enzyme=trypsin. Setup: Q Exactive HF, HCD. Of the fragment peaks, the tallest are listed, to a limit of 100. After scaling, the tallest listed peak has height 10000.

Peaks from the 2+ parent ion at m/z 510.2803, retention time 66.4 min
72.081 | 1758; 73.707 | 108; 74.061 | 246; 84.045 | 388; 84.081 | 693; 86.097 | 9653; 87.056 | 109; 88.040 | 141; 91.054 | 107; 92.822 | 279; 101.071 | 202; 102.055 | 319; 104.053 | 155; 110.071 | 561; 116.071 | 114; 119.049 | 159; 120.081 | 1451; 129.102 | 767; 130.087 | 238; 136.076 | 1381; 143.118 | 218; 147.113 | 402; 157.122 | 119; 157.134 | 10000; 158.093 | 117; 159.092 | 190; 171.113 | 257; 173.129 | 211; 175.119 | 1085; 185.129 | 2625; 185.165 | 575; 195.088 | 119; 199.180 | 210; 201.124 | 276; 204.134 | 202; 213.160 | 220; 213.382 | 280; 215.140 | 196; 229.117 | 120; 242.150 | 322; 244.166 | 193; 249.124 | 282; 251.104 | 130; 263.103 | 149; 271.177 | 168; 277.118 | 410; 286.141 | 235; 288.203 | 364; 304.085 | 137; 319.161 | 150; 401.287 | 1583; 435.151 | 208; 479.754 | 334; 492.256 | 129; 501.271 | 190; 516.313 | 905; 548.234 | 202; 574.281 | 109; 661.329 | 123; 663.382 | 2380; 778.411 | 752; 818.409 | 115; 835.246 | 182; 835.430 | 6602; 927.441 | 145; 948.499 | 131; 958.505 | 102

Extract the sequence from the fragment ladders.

Precursor record: m/z 510.2803 | charge 2+ | neutral mass 1018.546 Da.

Starting from water plus a proton (19.018), the y series reads from the C-terminus:
y1 175.119: +156.101 = R
y2 288.203: +113.084 = L/I
y3 401.287: +113.084 = L/I
y4 516.313: +115.026 = D
y5 663.382: +147.069 = F
y6 778.411: +115.029 = perhaps D
y7 835.430: +57.019 = G
Step from the final y ion to the whole peptide (MH+): 184.12 = a gap consistent with A + L/I

b ions read from the N-terminal end; the starting point is a proton (1.007):
b2 185.129: +184.122 = a gap consistent with A + L/I
b3 242.150: +57.021 = G

Result: <184.122>G<115.029>FDLLR, incomplete where a mass is shown. L = Leu or Ile.

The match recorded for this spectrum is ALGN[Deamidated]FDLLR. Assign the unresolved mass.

184.122 = AL (calculated 184.121)
115.029 = N[Deamidated] (calculated 115.027)
The peptide's calculated mass is 1018.545 Da.

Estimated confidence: 99%
Ion assignments:
* 86.097 = immonium L/I
* 88.040 = immonium D
* 120.081 = immonium F
* 143.118 = internal-LG-CO
* 157.134 = a2
* 158.093 = y1-NH3
* 171.113 = internal-LG
* 175.119 = y1
* 185.129 = b2
* 201.124 = internal-DL-CO
* 229.117 = internal-DL
* 242.150 = b3
* 263.103 = internal-N[Deamidated]F
* 271.177 = y2-NH3
* 286.141 = internal-LGN[Deamidated]
* 288.203 = y2
* 401.287 = y3
* 435.151 = internal-GN[Deamidated]FD
* 501.271 = precursor-H2O++
* 516.313 = y4
* 663.382 = y5
* 778.411 = y6
* 818.409 = y7-NH3
* 835.430 = y7